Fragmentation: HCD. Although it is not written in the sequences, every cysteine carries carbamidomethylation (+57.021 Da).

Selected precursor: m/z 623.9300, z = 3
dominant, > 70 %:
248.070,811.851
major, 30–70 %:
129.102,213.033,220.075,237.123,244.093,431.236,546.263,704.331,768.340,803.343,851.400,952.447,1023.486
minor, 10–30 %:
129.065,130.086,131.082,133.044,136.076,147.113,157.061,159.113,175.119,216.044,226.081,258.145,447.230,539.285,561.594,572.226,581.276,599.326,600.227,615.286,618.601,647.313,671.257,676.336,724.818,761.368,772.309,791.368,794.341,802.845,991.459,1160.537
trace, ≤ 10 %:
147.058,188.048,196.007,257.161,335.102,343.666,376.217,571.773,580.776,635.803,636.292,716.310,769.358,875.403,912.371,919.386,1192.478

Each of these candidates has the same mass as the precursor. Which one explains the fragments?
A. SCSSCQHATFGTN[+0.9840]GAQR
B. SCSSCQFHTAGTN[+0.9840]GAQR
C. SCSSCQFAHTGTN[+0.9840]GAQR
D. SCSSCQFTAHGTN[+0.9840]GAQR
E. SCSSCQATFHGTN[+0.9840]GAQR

SCSSCQHATFGTN[+0.9840]GAQR (A). Ion types: b and y; matched: 15 for A, 12 for B, 12 for C, 12 for D and 12 for E.

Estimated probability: 0.90
Annotated peaks:
129.07 int. GA
133.04 immonium C(cam)
175.12 y1
220.08 a2
244.09 int. N[+0.9840]GA
248.07 b2
335.10 b3
343.67 y7-H2O^2+
431.24 y4
546.26 y5
571.77 y11-H2O^2+
580.78 y11^2+
635.80 y12-H2O^2+
636.29 y12-NH3^2+
647.31 y6
704.33 y7
716.31 y13-NH3^2+
724.82 y13^2+
768.34 y14^2+
802.85 y15-H2O^2+
803.34 y15-NH3^2+
811.85 y15^2+
851.40 y8
952.45 y9
1023.49 y10
1160.54 y11